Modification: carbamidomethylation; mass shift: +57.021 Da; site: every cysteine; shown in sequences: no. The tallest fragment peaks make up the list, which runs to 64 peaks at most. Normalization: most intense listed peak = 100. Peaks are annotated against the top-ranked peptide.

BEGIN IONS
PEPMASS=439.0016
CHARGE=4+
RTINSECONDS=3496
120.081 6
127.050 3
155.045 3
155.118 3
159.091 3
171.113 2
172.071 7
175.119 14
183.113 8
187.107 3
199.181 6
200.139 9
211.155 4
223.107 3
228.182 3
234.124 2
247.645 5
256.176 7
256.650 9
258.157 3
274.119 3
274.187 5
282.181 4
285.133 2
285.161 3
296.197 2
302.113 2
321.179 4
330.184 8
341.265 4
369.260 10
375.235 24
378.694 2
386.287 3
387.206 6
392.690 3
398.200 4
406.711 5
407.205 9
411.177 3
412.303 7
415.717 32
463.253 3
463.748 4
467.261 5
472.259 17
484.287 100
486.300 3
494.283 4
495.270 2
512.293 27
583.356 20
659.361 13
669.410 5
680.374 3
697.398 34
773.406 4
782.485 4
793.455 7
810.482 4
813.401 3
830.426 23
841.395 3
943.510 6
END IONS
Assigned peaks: 175.119 [y1] | 274.187 [y2] | 375.235 [y3] | 512.293 [y4] | 256.650 [y4 2+] | 659.361 [y5] | 330.184 [y5 2+] | 773.406 [y6] | 387.206 [y6 2+] | 830.426 [y7] | 415.717 [y7 2+] | 943.510 [y8] | 472.259 [y8 2+] | 256.176 [b2] | 369.260 [b3] | 484.287 [b4] | 583.356 [b5] | 697.398 [b6] | 810.482 [b7] | 494.283 [y4-H2O] | 495.270 [y4-NH3] | 247.645 [y4-H2O 2+] | 321.179 [y5-H2O 2+] | 378.694 [y6-NH3 2+] | 813.401 [y7-NH3] | 406.711 [y7-H2O 2+] | 407.205 [y7-NH3 2+] | 463.253 [y8-H2O 2+] | 463.748 [y8-NH3 2+] | 120.081 [b2-NH3 2+] | 467.261 [b4-NH3] | 680.374 [b6-NH3] | 793.455 [b7-NH3] | 228.182 [a2] | 341.265 [a3] | 669.410 [a6] | 782.485 [a7] | 171.113 [LG internal] | 172.071 [GN internal] | 285.133 [FH internal]
Best candidate: RVLDVNLLGNFHTVR
Match probability: 99%
Modifications: none
Elemental formula: C78H129N25O21
Calculated monoisotopic mass: 1751.9795 Da
Error: -1.2 ppm
Share of listed intensity explained: 84%
Bonds covered: 13 of 14
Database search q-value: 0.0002
Residues whose order the peaks leave open: R1-V2

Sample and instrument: The sample was taken from Mycobacterium tuberculosis TBR27. The digest was prepared with trypsin. The measurements were made on Q Exactive.